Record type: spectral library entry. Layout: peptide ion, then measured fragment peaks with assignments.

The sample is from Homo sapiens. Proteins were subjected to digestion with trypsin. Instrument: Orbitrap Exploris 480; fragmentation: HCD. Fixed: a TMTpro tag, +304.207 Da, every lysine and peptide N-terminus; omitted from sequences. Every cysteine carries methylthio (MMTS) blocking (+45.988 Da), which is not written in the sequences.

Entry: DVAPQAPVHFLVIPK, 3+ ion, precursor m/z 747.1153
1. 110.068 / 5
2. 110.071 / 92 Imm-H
3. 115.087 / 7
4. 120.081 / 8 Imm-F
5. 136.076 / 7
6. 169.097 / 4 internal-AP
7. 169.134 / 10
8. 226.119 / 26 internal-PQ
9. 230.170 / 10
10. 257.140 / 9 internal-HF-CO
11. 285.135 / 11 internal-HF
12. 297.156 / 14 internal-APQ
13. 305.215 / 13 intact tag
14. 306.192 / 5
15. 334.188 / 9 internal-PVH
16. 380.208 / 5
17. 388.288 / 6
18. 398.220 / 6 internal-HFL
19. 408.233 / 9
20. 418.299 / 5
21. 420.241 / 15 b1
22. 443.752 / 15
23. 451.320 / 17 y1
24. 497.288 / 6 internal-VHFL
25. 519.310 / 19 b2
26. 547.370 / 6
27. 548.372 / 100 y2
28. 562.353 / 6 a3
29. 590.347 / 88 b3
30. 596.344 / 9
31. 610.340 / 26 b9(2+)
32. 661.457 / 10 y3
33. 670.381 / 10
34. 683.876 / 13 b10(2+)
35. 740.418 / 14 b11(2+)
36. 815.460 / 19 b5
37. 873.610 / 5 y5
38. 886.494 / 32 b6
39. 1054.622 / 5 a8
40. 1082.617 / 26 b8
P(correct): 0.99